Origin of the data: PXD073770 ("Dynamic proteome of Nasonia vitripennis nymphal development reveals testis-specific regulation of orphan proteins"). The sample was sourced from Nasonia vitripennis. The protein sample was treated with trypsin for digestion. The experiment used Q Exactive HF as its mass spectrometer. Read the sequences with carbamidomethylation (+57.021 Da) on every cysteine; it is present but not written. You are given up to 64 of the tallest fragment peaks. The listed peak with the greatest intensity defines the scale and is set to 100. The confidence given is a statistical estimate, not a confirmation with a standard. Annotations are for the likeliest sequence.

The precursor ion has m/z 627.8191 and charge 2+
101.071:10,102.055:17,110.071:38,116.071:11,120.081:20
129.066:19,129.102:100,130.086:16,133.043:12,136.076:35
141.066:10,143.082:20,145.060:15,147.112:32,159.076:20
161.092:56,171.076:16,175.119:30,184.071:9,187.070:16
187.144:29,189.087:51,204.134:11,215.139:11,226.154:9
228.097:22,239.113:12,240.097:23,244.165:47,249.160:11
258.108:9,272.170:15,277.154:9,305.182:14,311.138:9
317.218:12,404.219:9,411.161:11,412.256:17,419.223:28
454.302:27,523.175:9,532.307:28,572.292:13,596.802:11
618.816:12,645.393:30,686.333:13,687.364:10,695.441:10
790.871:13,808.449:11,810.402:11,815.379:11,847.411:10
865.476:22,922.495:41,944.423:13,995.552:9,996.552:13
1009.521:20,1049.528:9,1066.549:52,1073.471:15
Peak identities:
| m/z | ion |
|---|---|
| 147.112 | y(1) +K |
| 305.182 | y(3) +GT |
| 419.223 | y(4) +N |
| 532.307 | y(5) +L |
| 645.393 | y(6) +L |
| 808.449 | y(7) +Y |
| 865.476 | y(8) +G |
| 922.495 | y(9) +G |
| 1009.521 | y(10) +S |
| 1066.549 | y(11) +G |
| 189.087 | b(2) +TS |
| 129.102 | y(1)-H2O |
| 130.086 | y(1)-NH3 |
| 1049.528 | y(11)-NH3 |
| 171.076 | b(2)-H2O |
| 228.097 | b(3)-H2O |
| 161.092 | a(2) |
| 618.816 | precursor-H2O^2 |
| 136.076 | imm Y |
Peptide: TSGSGGYLLNGTK
Est. probability: 99%
Elemental formula: C53H87N15O20; Error: -1.2 ppm; Share of listed intensity explained: 47%; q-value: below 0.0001